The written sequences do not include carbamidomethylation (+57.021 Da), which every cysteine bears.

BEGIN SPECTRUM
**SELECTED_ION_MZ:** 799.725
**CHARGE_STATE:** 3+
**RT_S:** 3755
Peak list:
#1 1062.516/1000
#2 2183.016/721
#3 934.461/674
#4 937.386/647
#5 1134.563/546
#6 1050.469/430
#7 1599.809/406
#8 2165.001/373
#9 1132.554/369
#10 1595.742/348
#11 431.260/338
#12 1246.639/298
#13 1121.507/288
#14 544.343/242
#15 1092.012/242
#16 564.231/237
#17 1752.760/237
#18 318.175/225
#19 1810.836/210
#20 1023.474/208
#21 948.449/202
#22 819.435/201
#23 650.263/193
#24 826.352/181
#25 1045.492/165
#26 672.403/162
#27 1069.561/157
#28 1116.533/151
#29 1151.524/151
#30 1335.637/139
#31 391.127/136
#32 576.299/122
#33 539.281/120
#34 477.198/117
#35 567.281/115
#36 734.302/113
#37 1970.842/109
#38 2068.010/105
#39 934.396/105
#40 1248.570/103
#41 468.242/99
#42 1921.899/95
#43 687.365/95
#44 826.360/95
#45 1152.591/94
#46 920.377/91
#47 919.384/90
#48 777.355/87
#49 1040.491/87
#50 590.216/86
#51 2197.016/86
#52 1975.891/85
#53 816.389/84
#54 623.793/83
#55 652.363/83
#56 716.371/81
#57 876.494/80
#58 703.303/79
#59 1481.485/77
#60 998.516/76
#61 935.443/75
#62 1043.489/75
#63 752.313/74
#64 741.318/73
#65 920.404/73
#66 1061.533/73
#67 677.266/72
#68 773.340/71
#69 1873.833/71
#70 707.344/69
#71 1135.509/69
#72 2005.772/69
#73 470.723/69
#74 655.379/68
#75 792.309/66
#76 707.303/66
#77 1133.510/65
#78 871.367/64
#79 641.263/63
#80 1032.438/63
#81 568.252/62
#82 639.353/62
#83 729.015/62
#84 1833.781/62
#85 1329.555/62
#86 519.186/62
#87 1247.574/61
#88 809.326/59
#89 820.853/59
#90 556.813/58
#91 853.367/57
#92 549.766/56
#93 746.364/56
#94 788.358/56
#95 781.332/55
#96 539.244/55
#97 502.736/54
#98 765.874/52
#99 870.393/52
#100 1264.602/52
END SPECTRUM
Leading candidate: LTPYTDSSTGQLAQDM[Oxidation]QLLGNK, very strong
Theoretical neutral mass: 2396.1530 Da; Share of listed intensity explained: 43%; Backbone bonds with an ion: 13 of 21; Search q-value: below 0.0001; Protein match: Apolipoprotein Eb (apoeb, A0A8D0A7W0); Measured neutral mass: 2396.153 Da
Labelled peaks:
318.175	y3
391.127	internal QDM[Oxidation]
431.260	y4
477.198	internal PYTD
519.186	internal QDM[Oxidation]Q
544.343	y5
564.231	internal PYTDS
567.281	y10^2
576.299	b5
655.379	y6-NH3
672.403	y6
716.371	y13^2
819.435	y7
934.461	y8
998.516	y9-CH4SO
1043.489	y19^2
1045.492	y9-NH3
1062.516	y9
1069.561	y10-CH4SO
1092.012	y20^2
1116.533	y10-NH3
1133.510	b11-H2O
1151.524	b11
1246.639	y11
1247.574	b12-NH3
1264.602	b12
1335.637	b13
2165.001	y20-H2O
2183.016	y20

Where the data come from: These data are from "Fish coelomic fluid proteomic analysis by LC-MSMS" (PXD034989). The proteins had been digested by trypsin. Mass spectrometer used: timsTOF Pro.